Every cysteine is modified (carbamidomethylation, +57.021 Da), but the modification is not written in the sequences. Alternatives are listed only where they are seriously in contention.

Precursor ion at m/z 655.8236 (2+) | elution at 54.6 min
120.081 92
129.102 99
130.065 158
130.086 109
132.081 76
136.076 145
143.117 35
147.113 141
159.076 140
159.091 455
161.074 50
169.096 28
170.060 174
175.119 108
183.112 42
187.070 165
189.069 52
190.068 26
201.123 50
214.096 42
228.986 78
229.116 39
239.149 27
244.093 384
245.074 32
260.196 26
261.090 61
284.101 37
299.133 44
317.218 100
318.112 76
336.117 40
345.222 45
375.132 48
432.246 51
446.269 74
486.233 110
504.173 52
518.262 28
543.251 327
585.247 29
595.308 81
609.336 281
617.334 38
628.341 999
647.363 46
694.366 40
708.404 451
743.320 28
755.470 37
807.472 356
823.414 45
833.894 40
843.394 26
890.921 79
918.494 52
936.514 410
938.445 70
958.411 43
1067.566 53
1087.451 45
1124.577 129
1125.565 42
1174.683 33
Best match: DAGMEVVYTGLR
Match probability: 0.99
Competing matches: none
Formula: C56H91N15O19S
Theoretical neutral mass: 1309.6336 Da
Error: -0.8 ppm
Neutral mass: 1309.633 Da
Residues whose order the peaks leave open: D1-A2, G10-L11
Fragment matches:
mz,ion
175.119,y1
345.222,y3
446.269,y4
609.336,y5
708.404,y6
807.472,y7
936.514,y8
1067.566,y9
1124.577,y10
187.070,b2
244.093,b3
375.132,b4
504.173,b5
918.494,y8-H2O
159.076,a2
318.112,GME internal
136.076,Y immonium

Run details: Experimental condition: organism: Metallosphaera javensis and Candidatus Micrarchaeota ARM-1; material: whole cells; treatment: co-culture with symbiont ARM-1. The digest was prepared with trypsin. Acquired on Orbitrap Exploris 480 with HCD.